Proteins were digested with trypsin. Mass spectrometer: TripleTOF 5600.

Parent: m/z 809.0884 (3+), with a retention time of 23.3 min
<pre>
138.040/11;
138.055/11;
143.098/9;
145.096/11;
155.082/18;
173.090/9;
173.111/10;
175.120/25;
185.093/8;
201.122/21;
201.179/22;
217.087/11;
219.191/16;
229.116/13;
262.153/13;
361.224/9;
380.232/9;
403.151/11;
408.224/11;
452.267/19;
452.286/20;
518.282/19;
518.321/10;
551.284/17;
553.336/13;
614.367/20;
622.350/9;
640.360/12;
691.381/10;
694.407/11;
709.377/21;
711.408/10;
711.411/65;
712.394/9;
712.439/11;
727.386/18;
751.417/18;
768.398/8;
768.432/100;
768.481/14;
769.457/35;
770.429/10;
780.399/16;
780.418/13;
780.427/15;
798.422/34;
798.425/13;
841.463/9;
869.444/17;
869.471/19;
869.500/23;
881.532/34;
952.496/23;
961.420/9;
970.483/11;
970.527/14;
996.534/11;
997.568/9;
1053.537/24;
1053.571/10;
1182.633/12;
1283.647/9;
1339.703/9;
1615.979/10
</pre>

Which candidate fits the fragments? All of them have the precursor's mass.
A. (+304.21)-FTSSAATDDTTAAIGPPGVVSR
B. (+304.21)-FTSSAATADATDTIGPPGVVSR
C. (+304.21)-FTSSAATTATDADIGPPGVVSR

The answer is (+304.21)-FTSSAATTATDADIGPPGVVSR, option C. Matches among the b and y ions: 14 for A, 14 for B and 17 for C.

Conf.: 0.99
Ions assigned: y1 175.120; y2 262.153; y3 361.224; y6 614.367; y7 711.411; y8 768.432; y9 881.532; y10 996.534; y12 1182.633; y13 1283.647; b1 452.286; b2 553.336; b3 640.360; b4 727.386; b5 798.425; b6 869.471; b7 970.527; y7-NH3 694.407; y8-NH3 751.417; b3-H2O 622.350; b4-H2O 709.377; b5-H2O 780.418; b7-H2O 952.496; b8-H2O 1053.537; GP internal 155.082; TDAD internal 403.151